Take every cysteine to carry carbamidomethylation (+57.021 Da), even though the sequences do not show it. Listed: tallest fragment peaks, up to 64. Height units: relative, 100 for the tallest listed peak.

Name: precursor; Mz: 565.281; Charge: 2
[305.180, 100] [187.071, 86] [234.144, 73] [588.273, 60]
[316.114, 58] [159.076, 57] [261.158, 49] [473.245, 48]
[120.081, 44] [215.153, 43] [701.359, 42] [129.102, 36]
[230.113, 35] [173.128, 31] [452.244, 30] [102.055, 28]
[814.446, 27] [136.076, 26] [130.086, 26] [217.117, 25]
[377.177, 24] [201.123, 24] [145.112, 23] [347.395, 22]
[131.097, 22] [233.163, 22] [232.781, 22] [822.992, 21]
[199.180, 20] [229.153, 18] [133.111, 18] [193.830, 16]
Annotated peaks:
- 230.113: y(2)+
- 473.245: y(4)+
- 588.273: y(5)+
- 701.359: y(6)+
- 814.446: y(7)+
- 187.071: b(2)+
- 316.114: b(3)+
- 159.076: a(2)+
- 102.055: imm E
Proposed sequence: DAELLDSRPN
Probability: 99%
Modifications: none; Theoretical neutral mass: 1128.5411 Da; Bonds covered: 6 of 9; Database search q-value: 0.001; Observed mass: 1128.547 Da; Termini: one end was not made by the enzyme; Stretches of unproven order: D1-A2, S7-R8, P9-N10

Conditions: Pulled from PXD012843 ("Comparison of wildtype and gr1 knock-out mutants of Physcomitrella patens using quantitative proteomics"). The material is from Physcomitrium patens. Sample conditions: material: protonema; treatment: high light; time: 1 h; mixed genotypes: wild type background (plastid roGFP2 sensor line) and gr1 knockout. The proteins underwent trypsin digestion. Peptides were fragmented with HCD and the spectra were recorded on Q Exactive.